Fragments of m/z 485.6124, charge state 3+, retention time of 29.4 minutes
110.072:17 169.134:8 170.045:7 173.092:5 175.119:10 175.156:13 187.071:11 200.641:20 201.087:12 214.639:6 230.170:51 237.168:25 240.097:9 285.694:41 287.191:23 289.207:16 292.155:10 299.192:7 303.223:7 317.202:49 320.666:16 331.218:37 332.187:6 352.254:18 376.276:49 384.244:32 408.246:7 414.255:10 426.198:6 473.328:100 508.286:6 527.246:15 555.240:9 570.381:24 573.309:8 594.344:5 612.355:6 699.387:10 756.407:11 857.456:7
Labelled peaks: {"y1 +K[TMT6plex]": 376.28, "y2 +P": 473.33, "y2^2": 237.17, "y3 +P": 570.38, "y3^2": 285.69, "b1 +[TMT6plex]-T": 331.22, "b4 +PPS": 612.36, "b5 +S": 699.39, "b6 +G": 756.41, "b4-H2O": 594.34, "a1": 303.22, "internal GE": 187.07, "internal PPSSG": 426.20, "internal PPSSGE": 555.24, "cleaved tag": 230.17}
Proposed peptide: [TMT6plex]-TPPSSGEPPK[TMT6plex], probability 0.99
Error: -2.0 ppm; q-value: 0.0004; Protein: Microtubule-associated protein tau (MAPT, P10636); Position in protein: 498-507; Residues whose order the peaks leave open: P2-S4

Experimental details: Proteins were digested with trypsin.